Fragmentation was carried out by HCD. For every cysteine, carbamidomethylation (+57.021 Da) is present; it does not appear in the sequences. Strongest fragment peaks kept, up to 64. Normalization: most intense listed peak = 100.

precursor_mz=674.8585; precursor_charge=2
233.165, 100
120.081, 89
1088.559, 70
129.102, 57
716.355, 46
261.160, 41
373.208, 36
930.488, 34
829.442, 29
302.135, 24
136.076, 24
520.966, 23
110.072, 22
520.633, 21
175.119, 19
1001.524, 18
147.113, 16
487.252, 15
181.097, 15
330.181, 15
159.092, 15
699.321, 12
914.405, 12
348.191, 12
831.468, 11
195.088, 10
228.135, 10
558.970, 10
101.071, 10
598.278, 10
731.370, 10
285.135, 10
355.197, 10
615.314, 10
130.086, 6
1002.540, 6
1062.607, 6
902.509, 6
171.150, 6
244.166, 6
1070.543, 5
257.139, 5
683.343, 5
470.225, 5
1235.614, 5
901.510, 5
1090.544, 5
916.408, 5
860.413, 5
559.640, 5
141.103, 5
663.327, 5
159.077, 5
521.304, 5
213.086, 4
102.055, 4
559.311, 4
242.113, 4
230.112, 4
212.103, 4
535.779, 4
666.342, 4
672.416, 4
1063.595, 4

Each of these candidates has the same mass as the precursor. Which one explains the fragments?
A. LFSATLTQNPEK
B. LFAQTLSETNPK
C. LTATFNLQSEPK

A fits best.

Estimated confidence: almost certain
Annotated peaks: 233.165 a(2)+ | 120.081 imm(F) | 1088.559 y(10)+ | 129.102 y(1)-H2O+ | 716.355 y(6)+ | 261.160 b(2)+ | 373.208 y(3)+ | 930.488 y(8)+ | 829.442 y(7)+ | 1001.524 y(9)+ | 147.113 y(1)+ | 487.252 y(4)+ | 330.181 b(3)-H2O+ | 348.191 b(3)+ | 101.071 imm(Q) | 598.278 y(5)-NH3+ | 355.197 y(3)-H2O+ | 615.314 y(5)+ | 130.086 y(1)-NH3+ | 1070.543 y(10)-H2O+ | 470.225 y(4)-NH3+ | 159.077 internal-SA | 102.055 imm(E) | 230.112 internal-TQ | 212.103 internal-NP | 535.779 y(10)-H2O++ | 666.342 parent-NH3++